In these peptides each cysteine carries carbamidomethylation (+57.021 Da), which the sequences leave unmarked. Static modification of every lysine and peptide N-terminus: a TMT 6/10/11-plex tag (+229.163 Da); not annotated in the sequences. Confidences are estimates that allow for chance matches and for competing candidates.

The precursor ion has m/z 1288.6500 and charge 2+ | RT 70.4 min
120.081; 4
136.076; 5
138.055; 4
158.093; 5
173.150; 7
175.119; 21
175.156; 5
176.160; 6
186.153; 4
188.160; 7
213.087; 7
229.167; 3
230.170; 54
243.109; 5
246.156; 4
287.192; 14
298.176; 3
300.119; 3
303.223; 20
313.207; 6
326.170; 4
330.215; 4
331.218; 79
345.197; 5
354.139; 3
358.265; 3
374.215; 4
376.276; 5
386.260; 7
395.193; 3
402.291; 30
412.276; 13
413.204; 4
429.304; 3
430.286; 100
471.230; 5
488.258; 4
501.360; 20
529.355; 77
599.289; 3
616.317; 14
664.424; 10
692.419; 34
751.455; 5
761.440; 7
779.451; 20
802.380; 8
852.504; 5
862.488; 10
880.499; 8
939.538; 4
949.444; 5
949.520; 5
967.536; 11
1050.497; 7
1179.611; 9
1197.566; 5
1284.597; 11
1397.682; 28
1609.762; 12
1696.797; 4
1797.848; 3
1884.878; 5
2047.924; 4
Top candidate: TVVYSTSPDISFTFGEQNQAR
Reliability: 0.99
Modifications: only the fixed ones; Molecular formula: C111[13C]4H175N28[15N]O38; Mass error: +3.8 ppm; From protein: Ecto-ADP-ribosyltransferase 3 (Art3, Q8R2G4); Residues: 159-179; Protein's organism: Mus musculus; Measured neutral mass: 2575.285 Da
Labelled peaks: 175.119 (y1); 246.156 (y2); 374.215 (y3); 488.258 (y4); 616.317 (y5); 802.380 (y7); 949.444 (y8); 1050.497 (y9); 1197.566 (y10); 599.289 (y10^2); 1284.597 (y11); 1397.682 (y12); 1609.762 (y14); 1696.797 (y15); 1797.848 (y16); 1884.878 (y17); 2047.924 (y18); 331.218 (b1); 430.286 (b2); 529.355 (b3); 692.419 (b4); 779.451 (b5); 880.499 (b6); 967.536 (b7); 1179.611 (b9); 158.093 (y1-17); 471.230 (y4-17); 412.276 (b2-18); 761.440 (b5-18); 862.488 (b6-18); 949.520 (b7-18); 303.223 (a1); 402.291 (a2); 501.360 (a3); 664.424 (a4); 751.455 (a5); 852.504 (a6); 939.538 (a7); 213.087 (internal-PD); 243.109 (internal-QN); 300.119 (internal-SPD); 326.170 (internal-PDI); 413.204 (internal-SPDI); 120.081 (Imm-F); 136.076 (Imm-Y); 230.170 (whole tag)

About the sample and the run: The analysed material came from Mus musculus. Conditions of this sample: material: skeletal muscle. Protein digestion was performed with trypsin. Instrument | Q Exactive HF.